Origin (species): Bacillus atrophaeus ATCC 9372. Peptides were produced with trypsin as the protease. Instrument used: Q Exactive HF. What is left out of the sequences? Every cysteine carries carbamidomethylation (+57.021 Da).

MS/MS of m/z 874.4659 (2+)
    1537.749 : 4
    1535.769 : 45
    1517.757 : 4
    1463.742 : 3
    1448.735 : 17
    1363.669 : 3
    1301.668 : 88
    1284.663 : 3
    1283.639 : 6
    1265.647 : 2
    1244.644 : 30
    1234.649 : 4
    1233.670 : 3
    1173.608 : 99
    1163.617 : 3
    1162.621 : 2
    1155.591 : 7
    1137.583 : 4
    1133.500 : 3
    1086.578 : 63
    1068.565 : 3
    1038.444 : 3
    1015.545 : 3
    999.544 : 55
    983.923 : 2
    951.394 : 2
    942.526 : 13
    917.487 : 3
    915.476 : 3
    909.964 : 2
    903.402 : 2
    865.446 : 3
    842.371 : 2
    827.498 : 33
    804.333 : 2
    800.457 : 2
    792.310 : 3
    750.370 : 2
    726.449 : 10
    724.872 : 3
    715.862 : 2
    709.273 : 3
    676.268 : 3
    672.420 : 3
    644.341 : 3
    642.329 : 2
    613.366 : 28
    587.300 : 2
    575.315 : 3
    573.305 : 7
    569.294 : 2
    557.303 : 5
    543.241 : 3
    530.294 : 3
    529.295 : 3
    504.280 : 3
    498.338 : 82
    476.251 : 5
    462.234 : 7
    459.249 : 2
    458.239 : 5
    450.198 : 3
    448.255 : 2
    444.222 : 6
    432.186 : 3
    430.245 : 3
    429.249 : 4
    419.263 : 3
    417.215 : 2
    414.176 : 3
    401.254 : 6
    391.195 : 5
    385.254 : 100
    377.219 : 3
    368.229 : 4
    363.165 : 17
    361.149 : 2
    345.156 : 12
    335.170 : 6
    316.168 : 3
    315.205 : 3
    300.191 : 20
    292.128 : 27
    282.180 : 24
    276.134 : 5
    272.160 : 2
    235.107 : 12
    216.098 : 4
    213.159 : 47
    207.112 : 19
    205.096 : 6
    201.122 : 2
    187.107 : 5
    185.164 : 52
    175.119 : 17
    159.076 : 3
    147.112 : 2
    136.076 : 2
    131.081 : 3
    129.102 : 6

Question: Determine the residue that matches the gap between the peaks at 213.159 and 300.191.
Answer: Difference 87.032, in line with serine (S) (residue mass 87.032).

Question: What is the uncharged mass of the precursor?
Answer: Result 1746.917 Da; calc: (m/z − 1.00728) × 2.

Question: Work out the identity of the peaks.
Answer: 175.119 [y1]; 385.254 [y3]; 498.338 [y4]; 613.366 [y5]; 726.449 [y6]; 827.498 [y7]; 942.526 [y8]; 999.544 [y9]; 1086.578 [y10]; 1173.608 [y11]; 1244.644 [y12]; 1301.668 [y13]; 1448.735 [y14]; 724.872 [y14(2+)]; 1535.769 [y15]; 213.159 [b2]; 300.191 [b3]; 504.280 [b5]; 575.315 [b6]; 1363.669 [b14]; 368.229 [y3-17]; 1068.565 [y10-18]; 1155.591 [y11-18]; 642.329 [y13-18(2+)]; 715.862 [y14-18(2+)]; 1517.757 [y15-18]; 282.180 [b3-18]; 429.249 [b4-18]; 557.303 [b6-18]; 644.341 [b7-18]; 185.164 [a2]; 131.081 [internal AS-28]; 159.076 [internal AS]; 187.107 [internal VS]; 205.096 [internal FG]; 207.112 [internal SF-28]; 216.098 [internal GAS]; 235.107 [internal SF]; 276.134 [internal FGA]; 292.128 [internal SFG]; 363.165 [internal SFGA]; 391.195 [internal VSFG]

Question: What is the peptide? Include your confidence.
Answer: IVSFGASSGDTIDIPLR (confidence 99%)

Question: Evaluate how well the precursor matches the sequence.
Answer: m/z (calc) = 874.4649; error = +1.2 ppm.